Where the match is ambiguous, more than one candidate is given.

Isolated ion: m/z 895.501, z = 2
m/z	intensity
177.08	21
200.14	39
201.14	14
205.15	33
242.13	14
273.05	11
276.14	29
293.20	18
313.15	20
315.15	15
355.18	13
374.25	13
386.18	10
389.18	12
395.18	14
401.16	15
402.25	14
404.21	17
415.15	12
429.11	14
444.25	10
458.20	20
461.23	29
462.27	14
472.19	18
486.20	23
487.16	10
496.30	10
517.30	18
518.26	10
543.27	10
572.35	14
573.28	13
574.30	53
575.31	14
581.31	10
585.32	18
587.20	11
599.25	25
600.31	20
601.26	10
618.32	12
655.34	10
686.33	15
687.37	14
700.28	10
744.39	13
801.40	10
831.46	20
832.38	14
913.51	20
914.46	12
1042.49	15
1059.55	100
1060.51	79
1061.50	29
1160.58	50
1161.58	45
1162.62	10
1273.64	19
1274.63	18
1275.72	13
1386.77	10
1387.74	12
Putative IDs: {"GFAQLLTPMSGILSNIK": 0.99}
Elemental formula: C81H136N20O23S
Intensity explained: 52%
Cleavages seen: 12 of 16
Source protein: Ycf66-like protein (Tery_3901, Q10XT8)
Residues the ladder does not order: G1-F2, P8-M9, N15-K17
Labelled peaks:
177.08	21	a(2)
200.14	39	?
201.14	14	?
205.15	33	b(2)
242.13	14	y(2)-H2O
273.05	11	?
276.14	29	b(3)
293.20	18	?
313.15	20	?
315.15	15	?
355.18	13	?
374.25	13	y(3)
386.18	10	b(4)-H2O
389.18	12	?
395.18	14	?
401.16	15	?
402.25	14	?
404.21	17	b(4)
415.15	12	?
429.11	14	?
444.25	10	y(4)-NH3
458.20	20	?
461.23	29	y(4)
462.27	14	?
472.19	18	?
486.20	23	?
487.16	10	?
496.30	10	?
517.30	18	b(5)
518.26	10	?
543.27	10	?
572.35	14	?
573.28	13	?
574.30	53	y(5)
575.31	14	y(5) M+1
581.31	10	?
585.32	18	?
587.20	11	?
599.25	25	?
600.31	20	?
601.26	10	?
618.32	12	?
655.34	10	?
686.33	15	?
687.37	14	y(6)
700.28	10	?
744.39	13	y(7)
801.40	10	?
831.46	20	y(8)
832.38	14	y(8) M+1
913.51	20	?
914.46	12	?
1042.49	15	y(10)-NH3
1059.55	100	y(10)
1060.51	79	y(10) M+1
1061.50	29	?
1160.58	50	y(11)
1161.58	45	y(11) M+1
1162.62	10	?
1273.64	19	y(12)
1274.63	18	y(12) M+1
1275.72	13	?
1386.77	10	y(13)
1387.74	12	?

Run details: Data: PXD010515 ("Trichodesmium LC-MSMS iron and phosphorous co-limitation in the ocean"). Sampled organism(s): Trichodesmium erythraeum IMS101. Sample details: strain: IMS101. The enzyme used for digestion was trypsin. The peptides were measured on Orbitrap Fusion. Expect fragment mass errors of up to 0.5 m/z.